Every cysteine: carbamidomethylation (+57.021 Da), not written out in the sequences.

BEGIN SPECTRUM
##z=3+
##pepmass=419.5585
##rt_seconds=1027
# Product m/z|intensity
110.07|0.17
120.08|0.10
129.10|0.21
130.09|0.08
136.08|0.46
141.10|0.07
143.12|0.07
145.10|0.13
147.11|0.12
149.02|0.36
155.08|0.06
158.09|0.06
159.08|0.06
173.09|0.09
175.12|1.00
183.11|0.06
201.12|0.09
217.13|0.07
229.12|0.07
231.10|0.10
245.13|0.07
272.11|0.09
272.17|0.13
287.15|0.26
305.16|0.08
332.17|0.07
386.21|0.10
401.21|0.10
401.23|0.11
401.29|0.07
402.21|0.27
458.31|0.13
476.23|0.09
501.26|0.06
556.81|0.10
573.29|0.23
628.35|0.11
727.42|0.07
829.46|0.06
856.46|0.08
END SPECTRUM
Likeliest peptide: ATEVEVK[+114.0429]NPR [0.99]
Mass error: +1.3 ppm | Intensity explained: 32% | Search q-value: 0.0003 | Protein match: 1-aminocyclopropane-1-carboxylate synthase, and related proteins (A0A0F7SGE6) | Position in protein: 7-16 | Species: Phaffia rhodozyma | Order not fixed by the main ion series: A1-T2, E3-V4
Peak assignments: 175.12: y1, 272.17: y2, 386.21: y3, 628.35: y4, 727.42: y5, 856.46: y6, 173.09: b2, 158.09: y1-NH3, 155.08: b2-H2O, 145.10: a2

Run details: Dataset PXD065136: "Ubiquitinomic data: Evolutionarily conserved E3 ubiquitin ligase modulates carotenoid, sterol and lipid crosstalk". The sample originates from Phaffia rhodozyma. Conditions of this sample: strain: CBS 6938; material: cells; time: 12 h culture; extract: K-ε-GG ubiquitin remnant peptide enrichment. Digestion was done with trypsin. These are HCD spectra acquired on Q Exactive HF-X.